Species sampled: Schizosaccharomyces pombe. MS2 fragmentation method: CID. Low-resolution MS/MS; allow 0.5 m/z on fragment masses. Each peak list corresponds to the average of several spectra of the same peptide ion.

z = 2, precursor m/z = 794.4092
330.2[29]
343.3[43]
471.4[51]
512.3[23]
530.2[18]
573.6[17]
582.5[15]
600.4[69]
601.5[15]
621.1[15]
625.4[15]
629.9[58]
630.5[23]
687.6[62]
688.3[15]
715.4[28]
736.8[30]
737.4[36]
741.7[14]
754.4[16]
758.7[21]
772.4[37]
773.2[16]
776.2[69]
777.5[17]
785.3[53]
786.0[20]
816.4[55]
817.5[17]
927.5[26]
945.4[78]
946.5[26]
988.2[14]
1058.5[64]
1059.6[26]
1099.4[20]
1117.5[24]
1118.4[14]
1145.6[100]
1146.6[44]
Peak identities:
ion	m/z
y3 +PVK	343.3
y4 +K	471.4
y5 +E	600.4
y6 +D	715.4
y7 +T	816.4
y8 +E	945.4
y9 +L	1058.5
y10 +S	1145.6
y10^2+	573.6
y11^2+ +L	629.9
y12^2+ +D	687.6
y13^2+ +V	736.8
b3 +DVD	330.2
b5 +LS	530.2
b7 +LE	772.4
b10 +TDE	1117.5
y5-H2O	582.5
y8-H2O	927.5
y11-H2O^2+	621.1
b5-H2O	512.3
b6-H2O	625.4
b7-H2O	754.4
b10-H2O	1099.4
p-H2O^2+	785.3
y5 isotope	601.5
y7 isotope	817.5
y8 isotope	946.5
y9 isotope	1059.6
b10 isotope	1118.4
y10 isotope	1146.6
Peptide candidates:
- DVDLSLETDEKPVK | secure
Calculated monoisotopic mass: 1586.8039 Da
Intensity explained: 82%
From protein: Eukaryotic translation initiation factor 3 subunit D (moe1, O94236)
Stretches of unproven order: P12-K14